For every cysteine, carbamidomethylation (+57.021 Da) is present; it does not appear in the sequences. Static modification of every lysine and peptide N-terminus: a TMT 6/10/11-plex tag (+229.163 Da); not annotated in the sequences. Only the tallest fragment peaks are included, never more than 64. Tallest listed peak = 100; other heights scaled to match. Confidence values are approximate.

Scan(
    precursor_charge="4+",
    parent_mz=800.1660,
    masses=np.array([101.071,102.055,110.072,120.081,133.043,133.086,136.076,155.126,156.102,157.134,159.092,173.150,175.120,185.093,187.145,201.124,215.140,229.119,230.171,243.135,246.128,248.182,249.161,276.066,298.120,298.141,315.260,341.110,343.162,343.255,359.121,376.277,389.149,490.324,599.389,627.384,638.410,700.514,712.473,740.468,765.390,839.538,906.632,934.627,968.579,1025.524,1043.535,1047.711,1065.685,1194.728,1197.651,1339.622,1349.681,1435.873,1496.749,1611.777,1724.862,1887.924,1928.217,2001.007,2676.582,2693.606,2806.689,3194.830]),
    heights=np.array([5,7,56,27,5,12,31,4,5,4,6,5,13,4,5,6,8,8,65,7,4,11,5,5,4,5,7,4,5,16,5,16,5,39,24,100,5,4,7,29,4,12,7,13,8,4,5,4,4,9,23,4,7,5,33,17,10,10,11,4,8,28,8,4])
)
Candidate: IFHIVENDLYIDFGGKFHCVCR
How sure: 99%
Elemental formula: C141[13C]8H223N35[15N]2O37S2
Monoisotopic mass: 3196.6356 Da
Share of listed intensity explained: 70%
Bond coverage: 13 of 21
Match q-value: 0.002
Protein's organism: Homo sapiens
Stretches of unproven order: N7-D8, G14-C21
Assignments:
- y1, 175.120
- y9, 1349.681
- y10, 1496.749
- y11, 1611.777
- y12, 1724.862
- y13, 1887.924
- y14, 2001.007
- b1, 343.255
- b2, 490.324
- b3, 627.384
- b4, 740.468
- b5, 839.538
- b6, 968.579
- b8, 1197.651
- a1, 315.260
- a3, 599.389
- a4, 712.473
- VE-CO internal, 201.124
- VE internal, 229.119
- END-H2O internal, 341.110
- VEN internal, 343.162
- END internal, 359.121
- E immonium, 102.055
- H immonium, 110.072
- F immonium, 120.081
- C(cam) immonium, 133.043
- Y immonium, 136.076
- cleaved tag, 230.171

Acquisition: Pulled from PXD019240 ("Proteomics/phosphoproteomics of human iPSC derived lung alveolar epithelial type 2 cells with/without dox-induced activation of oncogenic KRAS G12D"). Organism: Homo sapiens. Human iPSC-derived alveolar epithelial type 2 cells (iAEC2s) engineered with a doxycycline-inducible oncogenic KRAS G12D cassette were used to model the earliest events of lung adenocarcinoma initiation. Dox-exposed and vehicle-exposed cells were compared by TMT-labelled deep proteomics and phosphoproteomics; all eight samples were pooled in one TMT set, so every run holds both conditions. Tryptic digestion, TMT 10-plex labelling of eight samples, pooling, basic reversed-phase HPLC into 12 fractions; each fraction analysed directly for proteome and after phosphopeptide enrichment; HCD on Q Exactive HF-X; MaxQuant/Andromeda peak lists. Sample conditions: strain: iPSC line with NKX2-1 GFP and SFTPC tdTomato reporters; material: iPSC-derived alveolar epithelial type 2 cells; genotype: doxycycline-inducible KRAS G12D in AAVS1; extract: whole proteome; tmt mix: doxycycline vs vehicle. Protease used: trypsin. The instrument used was Q Exactive HF-X. These are deconvoluted peaks, so an ion of higher charge, the precursor included, can appear at its 1+ m/z.